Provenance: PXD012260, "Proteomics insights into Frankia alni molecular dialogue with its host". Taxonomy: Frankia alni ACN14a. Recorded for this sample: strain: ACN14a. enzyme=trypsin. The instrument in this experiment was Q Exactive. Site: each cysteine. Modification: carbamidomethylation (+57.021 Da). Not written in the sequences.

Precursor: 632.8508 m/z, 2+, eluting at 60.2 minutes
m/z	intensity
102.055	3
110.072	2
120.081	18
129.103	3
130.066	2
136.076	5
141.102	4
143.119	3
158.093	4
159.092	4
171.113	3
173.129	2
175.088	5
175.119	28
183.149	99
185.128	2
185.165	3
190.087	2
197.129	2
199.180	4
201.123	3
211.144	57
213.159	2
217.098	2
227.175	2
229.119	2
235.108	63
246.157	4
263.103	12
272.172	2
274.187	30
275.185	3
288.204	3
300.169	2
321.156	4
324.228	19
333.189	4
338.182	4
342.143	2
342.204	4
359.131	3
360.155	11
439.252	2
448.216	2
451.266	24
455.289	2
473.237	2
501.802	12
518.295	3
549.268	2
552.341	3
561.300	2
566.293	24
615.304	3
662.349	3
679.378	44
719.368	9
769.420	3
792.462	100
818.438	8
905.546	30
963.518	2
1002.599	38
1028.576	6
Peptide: DFPILIDLYR
Certainty: near certain
Elemental formula: C61H93N13O16; Monoisotopic mass: 1263.6863 Da; Neutral mass: 1263.687 Da
Fragment annotation: 120.08 is immonium F, 136.08 is immonium Y, 158.09 is y(1)-NH3, 175.12 is y(1), 183.15 is internal PI-CO, 199.18 is internal IL-CO, 201.12 is internal ID-CO, 211.14 is internal PI, 227.18 is internal IL, 229.12 is internal ID, 235.11 is a(2), 263.10 is b(2), 321.16 is y(2)-NH3, 324.23 is internal PIL, 338.18 is y(2), 342.14 is b(3)-H2O, 342.20 is internal LID, 360.16 is b(3), 451.27 is y(3), 455.29 is internal ILID, 473.24 is b(4), 501.80 is y(8)²⁺, 549.27 is y(4)-NH3, 552.34 is internal PILID, 566.29 is y(4), 662.35 is y(5)-NH3, 679.38 is y(5), 792.46 is y(6), 905.55 is y(7), 1002.60 is y(8)